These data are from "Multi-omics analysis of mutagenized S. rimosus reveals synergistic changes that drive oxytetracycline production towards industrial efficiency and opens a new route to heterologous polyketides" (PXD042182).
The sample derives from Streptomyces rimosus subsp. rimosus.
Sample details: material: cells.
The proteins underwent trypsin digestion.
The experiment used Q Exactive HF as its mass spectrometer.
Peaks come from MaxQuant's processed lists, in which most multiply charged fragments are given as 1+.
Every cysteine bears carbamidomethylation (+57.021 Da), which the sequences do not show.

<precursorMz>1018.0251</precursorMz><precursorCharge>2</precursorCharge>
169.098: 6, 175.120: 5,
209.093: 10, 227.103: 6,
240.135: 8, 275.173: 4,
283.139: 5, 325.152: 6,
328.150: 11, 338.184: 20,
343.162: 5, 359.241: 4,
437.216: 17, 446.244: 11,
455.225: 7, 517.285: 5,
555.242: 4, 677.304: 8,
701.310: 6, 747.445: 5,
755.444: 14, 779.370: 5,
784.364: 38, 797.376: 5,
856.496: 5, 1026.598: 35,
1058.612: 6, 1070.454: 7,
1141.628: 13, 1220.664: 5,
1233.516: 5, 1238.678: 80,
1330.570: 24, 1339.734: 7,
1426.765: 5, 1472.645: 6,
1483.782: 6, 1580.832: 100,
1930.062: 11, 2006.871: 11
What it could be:
1) TAGGPAPGSTPDGLTPEAVAIR (very high)
Modifications: none | Theoretical neutral mass: 2034.0382 Da | Mass error: -1.2 ppm | Matched intensity: 66% | Cleavages seen: 11 of 21 | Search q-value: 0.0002 | Measured neutral mass: 2034.036 Da | Order not shown by the fragments: T1-A6, G13-L14, P16-V19, A20-I21
Fragment assignments:
| m/z | ion |
|---|---|
| 169.098 | internal PA |
| 175.120 | y1 |
| 209.093 | internal PE-H2O |
| 227.103 | internal PE |
| 283.139 | internal AGGP |
| 328.150 | internal TPE |
| 343.162 | internal PGST |
| 359.241 | y3 |
| 437.216 | b6-H2O |
| 455.225 | b6 |
| 555.242 | internal PGSTPD |
| 755.444 | y7 |
| 779.370 | b10-H2O |
| 797.376 | b10 |
| 856.496 | y8 |
| 1026.598 | y10 |
| 1141.628 | y11 |
| 1220.664 | y12-H2O |
| 1238.678 | y12 |
| 1339.734 | y13 |
| 1426.765 | y14 |
| 1483.782 | y15 |
| 1580.832 | y16 |